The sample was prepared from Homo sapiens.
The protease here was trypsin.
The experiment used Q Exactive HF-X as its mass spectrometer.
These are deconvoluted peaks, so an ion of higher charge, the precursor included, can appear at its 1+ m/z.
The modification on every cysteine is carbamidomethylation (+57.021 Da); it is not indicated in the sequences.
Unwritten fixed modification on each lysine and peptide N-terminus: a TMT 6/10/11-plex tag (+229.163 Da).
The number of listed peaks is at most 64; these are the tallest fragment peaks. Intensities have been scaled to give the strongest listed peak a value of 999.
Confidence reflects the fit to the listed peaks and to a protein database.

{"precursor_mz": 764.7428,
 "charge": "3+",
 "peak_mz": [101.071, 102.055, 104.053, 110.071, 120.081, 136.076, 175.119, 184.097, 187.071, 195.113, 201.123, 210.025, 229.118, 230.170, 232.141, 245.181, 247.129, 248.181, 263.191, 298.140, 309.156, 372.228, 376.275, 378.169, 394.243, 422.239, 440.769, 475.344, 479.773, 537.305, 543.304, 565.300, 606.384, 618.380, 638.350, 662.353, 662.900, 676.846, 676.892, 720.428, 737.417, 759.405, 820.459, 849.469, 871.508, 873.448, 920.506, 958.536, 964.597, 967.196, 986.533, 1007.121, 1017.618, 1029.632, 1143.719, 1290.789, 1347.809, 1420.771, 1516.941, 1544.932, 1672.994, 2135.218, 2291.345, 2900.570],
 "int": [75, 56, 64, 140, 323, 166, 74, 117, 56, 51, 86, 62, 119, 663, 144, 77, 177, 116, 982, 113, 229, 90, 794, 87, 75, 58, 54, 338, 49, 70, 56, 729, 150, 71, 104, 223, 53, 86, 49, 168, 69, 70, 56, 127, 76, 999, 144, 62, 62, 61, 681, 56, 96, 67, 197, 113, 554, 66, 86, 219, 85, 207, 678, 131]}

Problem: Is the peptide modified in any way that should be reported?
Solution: None to report.

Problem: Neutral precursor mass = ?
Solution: Neutral mass: 2291.207 Da; formula: (m/z − 1.00728) × 3.

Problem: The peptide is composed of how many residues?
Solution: Peptide length = 17 residues.

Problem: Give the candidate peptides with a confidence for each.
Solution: MGFPPNIVESAAENMVK, probability 0.99

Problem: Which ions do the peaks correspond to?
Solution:
102.055,E immonium
104.053,M immonium
120.081,F immonium
195.113,int(PP)
201.123,int(VE-CO)
229.118,int(VE)
230.170,intact tag
309.156,int(PPN)
376.275,y1
422.239,int(PPNI)
475.344,y2
537.305,a3
565.300,b3
606.384,y3
662.353,b4
720.428,y4
759.405,b5
849.469,y5
873.448,b6
920.506,y6
958.536,a7
986.533,b7